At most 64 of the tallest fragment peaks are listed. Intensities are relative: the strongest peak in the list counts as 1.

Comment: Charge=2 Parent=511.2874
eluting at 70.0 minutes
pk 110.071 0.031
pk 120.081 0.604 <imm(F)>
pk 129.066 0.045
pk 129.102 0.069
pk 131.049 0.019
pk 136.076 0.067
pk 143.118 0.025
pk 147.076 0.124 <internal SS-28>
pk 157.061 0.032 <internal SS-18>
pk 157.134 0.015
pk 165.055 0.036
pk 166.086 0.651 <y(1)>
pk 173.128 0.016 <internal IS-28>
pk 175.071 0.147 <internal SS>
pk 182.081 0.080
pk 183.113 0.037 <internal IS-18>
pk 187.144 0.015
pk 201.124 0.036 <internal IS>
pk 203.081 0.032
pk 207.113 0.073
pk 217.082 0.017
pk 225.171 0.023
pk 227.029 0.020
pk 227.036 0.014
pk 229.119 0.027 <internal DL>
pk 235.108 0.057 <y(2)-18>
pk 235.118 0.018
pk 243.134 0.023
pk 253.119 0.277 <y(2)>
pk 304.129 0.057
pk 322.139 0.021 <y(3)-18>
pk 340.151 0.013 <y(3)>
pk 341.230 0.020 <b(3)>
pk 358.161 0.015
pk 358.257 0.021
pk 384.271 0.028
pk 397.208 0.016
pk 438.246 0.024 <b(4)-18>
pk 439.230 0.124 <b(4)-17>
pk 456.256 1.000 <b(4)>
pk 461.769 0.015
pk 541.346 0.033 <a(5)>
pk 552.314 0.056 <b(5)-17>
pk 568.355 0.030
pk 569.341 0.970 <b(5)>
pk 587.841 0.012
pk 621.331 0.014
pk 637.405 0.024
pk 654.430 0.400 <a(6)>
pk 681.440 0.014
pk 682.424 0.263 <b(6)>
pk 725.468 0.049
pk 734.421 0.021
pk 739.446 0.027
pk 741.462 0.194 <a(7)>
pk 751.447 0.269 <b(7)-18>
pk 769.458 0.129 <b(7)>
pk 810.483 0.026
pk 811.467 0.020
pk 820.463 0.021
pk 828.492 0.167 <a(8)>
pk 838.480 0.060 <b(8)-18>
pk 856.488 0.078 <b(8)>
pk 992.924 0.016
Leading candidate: RIADLISSF
Certainty: very high
Molecular formula: C46H76N12O14; Calculated mass: 1020.5604 Da; Backbone bonds with an ion: 6 of 8; Source protein: Lysosomal-associated transmembrane protein 5 (LAPTM5, Q13571); Taxon: Homo sapiens; Stretches of unproven order: R1-A3

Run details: This one is from Homo sapiens. Experimental condition: material: lung tumor tissue; clinical group: non-small cell lung carcinoma; extract: MHC class I immunoprecipitation (W6/32), eluted peptides. The spectra come from peptides that were not subjected to protease digestion. Spectra were acquired on orbitrap.